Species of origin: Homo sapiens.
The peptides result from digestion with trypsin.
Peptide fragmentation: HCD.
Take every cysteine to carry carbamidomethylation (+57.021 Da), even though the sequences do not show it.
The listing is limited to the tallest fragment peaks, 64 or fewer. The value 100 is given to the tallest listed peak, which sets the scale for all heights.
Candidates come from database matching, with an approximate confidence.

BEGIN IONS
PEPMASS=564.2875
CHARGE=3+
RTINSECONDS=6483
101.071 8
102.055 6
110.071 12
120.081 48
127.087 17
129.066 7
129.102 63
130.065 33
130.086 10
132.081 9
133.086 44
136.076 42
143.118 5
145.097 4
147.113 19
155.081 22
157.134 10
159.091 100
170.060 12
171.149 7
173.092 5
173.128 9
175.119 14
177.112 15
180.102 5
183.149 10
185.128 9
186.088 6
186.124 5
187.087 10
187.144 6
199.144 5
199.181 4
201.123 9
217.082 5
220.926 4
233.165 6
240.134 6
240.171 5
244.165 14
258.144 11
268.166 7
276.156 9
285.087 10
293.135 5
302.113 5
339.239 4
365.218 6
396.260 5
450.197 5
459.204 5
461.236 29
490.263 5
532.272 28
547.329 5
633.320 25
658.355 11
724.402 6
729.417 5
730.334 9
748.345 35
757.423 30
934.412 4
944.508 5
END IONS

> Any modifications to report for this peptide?
Yes. To be listed: deamidation on N6.

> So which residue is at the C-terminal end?
K, that is, lysine.

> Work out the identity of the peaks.
y1 (147.113), y2 (276.156), y4 (461.236), y5 (532.272), y6 (633.320), y7 (748.345), b2 (155.081), b3 (268.166), b4 (396.260), b6 (658.355), b7 (757.423), y1-H2O (129.102), y1-NH3 (130.086), y2-H2O (258.144), y7-H2O (730.334), y8-NH3 2+ (459.204), a2 (127.087), a3 (240.171), internal AG (129.066), internal TA-CO (145.097), internal TA (173.092), internal GQ (186.088), internal DT (217.082), internal WD (302.113), internal PIK (339.239), internal KFN[Deamidated]V (490.263), imm. Q (101.071), imm. E (102.055), imm. F (120.081), imm. W (159.091)

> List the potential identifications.
GPIKFN[Deamidated]VWDTAGQEK (99%)

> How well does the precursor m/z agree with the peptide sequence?
By calculation the m/z is 564.2860, which means an error of +2.6 ppm.